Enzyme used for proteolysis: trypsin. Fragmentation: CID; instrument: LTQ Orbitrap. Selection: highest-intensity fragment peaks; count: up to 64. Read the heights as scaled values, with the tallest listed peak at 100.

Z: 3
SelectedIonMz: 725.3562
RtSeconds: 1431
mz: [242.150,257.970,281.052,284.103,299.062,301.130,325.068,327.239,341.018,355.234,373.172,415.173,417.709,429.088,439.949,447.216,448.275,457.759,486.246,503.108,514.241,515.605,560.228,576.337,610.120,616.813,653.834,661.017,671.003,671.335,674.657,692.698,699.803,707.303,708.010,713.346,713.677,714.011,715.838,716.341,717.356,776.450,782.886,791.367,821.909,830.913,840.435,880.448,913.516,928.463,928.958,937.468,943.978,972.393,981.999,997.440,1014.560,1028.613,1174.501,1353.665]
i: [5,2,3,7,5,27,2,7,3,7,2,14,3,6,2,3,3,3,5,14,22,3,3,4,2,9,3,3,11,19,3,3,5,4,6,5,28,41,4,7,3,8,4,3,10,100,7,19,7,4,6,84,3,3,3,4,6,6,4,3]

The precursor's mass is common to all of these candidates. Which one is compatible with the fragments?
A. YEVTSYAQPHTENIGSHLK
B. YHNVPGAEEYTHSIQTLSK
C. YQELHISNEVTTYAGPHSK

YHNVPGAEEYTHSIQTLSK, candidate B.

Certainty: very strong, 99%
What each peak is: 448.275 (y4), 576.337 (y5), 776.450 (y7), 913.516 (y8), 1014.560 (y9), 653.834 (y11++), 830.913 (y15++), 880.448 (y16++), 937.468 (y17++), 671.003 (y18+++), 301.130 (b2), 415.173 (b3), 514.241 (b4), 997.440 (b9), 699.803 (b12++), 821.909 (y15-H2O++), 928.463 (y17-H2O++), 928.958 (y17-NH3++), 486.246 (a4), 242.150 (internal-IQ), 671.335 (y18+++ 13C)